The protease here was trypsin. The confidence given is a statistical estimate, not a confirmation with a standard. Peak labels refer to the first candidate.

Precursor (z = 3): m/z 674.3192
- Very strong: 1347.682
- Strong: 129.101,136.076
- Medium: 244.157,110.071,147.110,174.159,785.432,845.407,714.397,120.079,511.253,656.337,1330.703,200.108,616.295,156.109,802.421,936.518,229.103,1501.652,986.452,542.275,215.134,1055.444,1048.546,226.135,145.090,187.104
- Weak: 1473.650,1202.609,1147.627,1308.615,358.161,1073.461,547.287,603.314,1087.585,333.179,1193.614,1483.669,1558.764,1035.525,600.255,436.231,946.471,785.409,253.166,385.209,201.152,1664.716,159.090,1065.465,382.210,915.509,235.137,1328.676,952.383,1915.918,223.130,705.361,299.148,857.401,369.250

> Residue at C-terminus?
K, that is, lysine.

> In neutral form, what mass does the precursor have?
The expression (m/z − 1.00728) × 3 evaluates to 2019.936 Da.

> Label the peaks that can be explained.
  147.110 y1 +K
  714.397 y6
  785.432 y7 +A
  1035.525 y9 +SY
  1308.615 y12 +SGE
  1558.764 y14 +HI
  600.255 b5
  857.401 b8 +ISG
  986.452 b9 +E
  1073.461 b10 +S
  1501.652 b14
  1664.716 b15 +Y
  1055.444 b10-H2O
  1473.650 a14
  110.071 imm H
  120.079 imm F
  136.076 imm Y

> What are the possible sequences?
NNSFHISGESYAGHYLPK (0.99)

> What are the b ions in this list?
b5, b8, b9, b10, b14 and b15.

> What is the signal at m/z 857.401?
m/z 857.401 is b8: the first 8 residues (NNSFHISG), charge 1+.

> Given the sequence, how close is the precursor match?
Calculation gives m/z 674.3219, hence an error of -4.0 ppm.

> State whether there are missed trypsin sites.
No, none.